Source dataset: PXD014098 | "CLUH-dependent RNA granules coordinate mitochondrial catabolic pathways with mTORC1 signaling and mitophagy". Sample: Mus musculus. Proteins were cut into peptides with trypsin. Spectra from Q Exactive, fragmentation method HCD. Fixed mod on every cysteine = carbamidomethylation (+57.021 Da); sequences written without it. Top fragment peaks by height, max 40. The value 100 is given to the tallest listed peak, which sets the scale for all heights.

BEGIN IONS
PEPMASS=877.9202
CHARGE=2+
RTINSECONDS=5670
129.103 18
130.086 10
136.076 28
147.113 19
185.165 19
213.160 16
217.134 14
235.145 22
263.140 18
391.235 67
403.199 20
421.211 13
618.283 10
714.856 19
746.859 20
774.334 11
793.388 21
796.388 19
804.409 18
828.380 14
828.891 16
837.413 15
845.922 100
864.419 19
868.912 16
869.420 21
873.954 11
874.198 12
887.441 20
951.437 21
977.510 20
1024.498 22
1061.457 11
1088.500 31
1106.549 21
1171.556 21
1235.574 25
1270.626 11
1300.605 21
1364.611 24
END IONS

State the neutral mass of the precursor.
1753.826 Da, the result of (m/z minus 1.00728) times 2.

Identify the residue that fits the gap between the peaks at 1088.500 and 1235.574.
The interval measures 147.074 and matches phenylalanine (F), residue mass 147.068.

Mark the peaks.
{"y1": 147.11, "y3": 391.24, "y9": 1088.50, "y10": 1235.57, "y10²⁺": 618.28, "y13²⁺": 746.86, "y14²⁺": 828.38, "b2": 263.14, "b4": 421.21, "b7": 804.41, "b8": 951.44, "b12": 1364.61, "y1-H2O": 129.10, "y1-NH3": 130.09, "y8-CH4SO": 887.44, "y9-CH4SO": 1024.50, "y13-CH4SO²⁺": 714.86, "y14-CH4SO²⁺": 796.39, "b4-H2O": 403.20, "b12-CH4SO": 1300.61, "a2": 235.15, "p-CH4SO²⁺": 845.92, "p-H2O²⁺": 868.91, "p-NH3²⁺": 869.42, "Y immonium": 136.08}

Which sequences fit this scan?
VYGTVFHM[Oxidation]NQGNPFK, near certain, 99%

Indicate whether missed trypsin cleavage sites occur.
Count: 0.

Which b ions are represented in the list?
b2, b4, b7, b8 and b12.